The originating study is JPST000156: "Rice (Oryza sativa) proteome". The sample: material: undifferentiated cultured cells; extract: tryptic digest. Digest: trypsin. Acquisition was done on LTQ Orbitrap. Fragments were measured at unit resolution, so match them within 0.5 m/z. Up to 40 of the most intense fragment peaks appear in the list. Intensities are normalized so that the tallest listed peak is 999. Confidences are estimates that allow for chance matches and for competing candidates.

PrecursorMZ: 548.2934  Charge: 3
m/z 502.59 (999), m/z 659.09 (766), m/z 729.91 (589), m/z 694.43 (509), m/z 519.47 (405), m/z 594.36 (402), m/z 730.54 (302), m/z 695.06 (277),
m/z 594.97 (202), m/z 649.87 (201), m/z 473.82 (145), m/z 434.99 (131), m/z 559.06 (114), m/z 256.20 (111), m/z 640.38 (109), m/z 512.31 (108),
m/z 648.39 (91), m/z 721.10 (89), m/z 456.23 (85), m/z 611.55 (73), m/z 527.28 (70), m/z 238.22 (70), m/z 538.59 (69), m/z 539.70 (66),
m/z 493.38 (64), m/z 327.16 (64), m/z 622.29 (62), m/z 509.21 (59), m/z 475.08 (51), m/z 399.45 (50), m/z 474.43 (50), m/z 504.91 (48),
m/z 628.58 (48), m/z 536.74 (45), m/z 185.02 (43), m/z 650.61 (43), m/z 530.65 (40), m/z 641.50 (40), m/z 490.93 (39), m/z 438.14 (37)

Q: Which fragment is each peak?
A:
y4	512.31
y5 +V	611.55
y8^2+ +PTH	473.82
y9^2+ +G	502.59
y10^2+ +L	559.06
y11^2+ +A	594.36
y12^2+ +E	659.09
y13^2+ +A	694.43
y14^2+ +A	729.91
y15^3+ +P	519.47
b2 +SP	185.02
b3 +A	256.20
b4 +A	327.16
b5 +E	456.23
b6 +A	527.28
b7 +L	640.38
y12-18^2+	649.87
y14-18^2+	721.10
b3-18	238.22
b5-18	438.14
b6-18	509.21
b7 iso1	641.50

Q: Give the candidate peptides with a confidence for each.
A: SPAAEALGPTHVLHSR [0.99]

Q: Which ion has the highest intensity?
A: m/z 502.59 is due to y9^2+, that is, the last 9 residues (GPTHVLHSR), charge 2+.

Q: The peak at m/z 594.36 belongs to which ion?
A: That peak, m/z 594.36, is y11^2+: the last 11 residues (ALGPTHVLHSR), charge 2+.

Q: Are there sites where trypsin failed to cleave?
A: No missed cleavages.

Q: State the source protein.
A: Seed protein (Q6YTX6), residues 97 to 112; it is shared, with other genes numbering 2.